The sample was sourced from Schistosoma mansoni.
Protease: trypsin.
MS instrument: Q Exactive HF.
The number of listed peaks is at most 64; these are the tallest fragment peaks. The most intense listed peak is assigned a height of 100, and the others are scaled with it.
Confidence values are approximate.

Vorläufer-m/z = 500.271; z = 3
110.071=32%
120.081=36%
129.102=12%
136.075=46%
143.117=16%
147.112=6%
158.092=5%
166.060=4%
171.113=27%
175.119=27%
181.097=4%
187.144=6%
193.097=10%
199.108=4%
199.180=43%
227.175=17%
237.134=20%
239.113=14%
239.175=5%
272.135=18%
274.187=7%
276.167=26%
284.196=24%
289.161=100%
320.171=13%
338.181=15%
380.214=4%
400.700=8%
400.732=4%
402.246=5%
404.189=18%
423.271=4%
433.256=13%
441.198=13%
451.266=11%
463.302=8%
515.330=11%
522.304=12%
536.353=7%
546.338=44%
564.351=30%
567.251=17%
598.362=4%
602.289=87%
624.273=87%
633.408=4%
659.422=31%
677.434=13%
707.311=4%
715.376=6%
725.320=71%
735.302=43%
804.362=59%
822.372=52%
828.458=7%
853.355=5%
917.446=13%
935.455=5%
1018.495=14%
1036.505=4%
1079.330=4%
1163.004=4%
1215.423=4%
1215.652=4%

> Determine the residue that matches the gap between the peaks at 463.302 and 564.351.
For a gap of 101.049, the match is threonine (T), with residue mass 101.048.

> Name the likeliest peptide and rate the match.
1. LLVHTIPTGYDNR (confident)

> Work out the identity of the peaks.
110.071: Imm-H, 136.075: Imm-Y, 158.092: y1-NH3, 171.113: int(PT-CO), 175.119: y1, 181.097: int(PT-H2O), 199.108: int(PT), 199.180: a2, 227.175: b2, 237.134: int(VH), 239.113: int(HT), 272.135: y2-NH3, 289.161: y2, 320.171: int(VHT-H2O), 338.181: int(VHT), 404.189: y3, 451.266: int(LVHT), 463.302: b4, 536.353: a5, 546.338: b5-H2O, 564.351: b5, 567.251: y4, 624.273: y5, 659.422: b6-H2O, 677.434: b6, 707.311: y6-H2O, 725.320: y6, 804.362: y7-H2O, 822.372: y7, 917.446: y8-H2O, 935.455: y8, 1018.495: y9-H2O, 1036.505: y9

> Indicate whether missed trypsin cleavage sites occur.
The peptide contains none.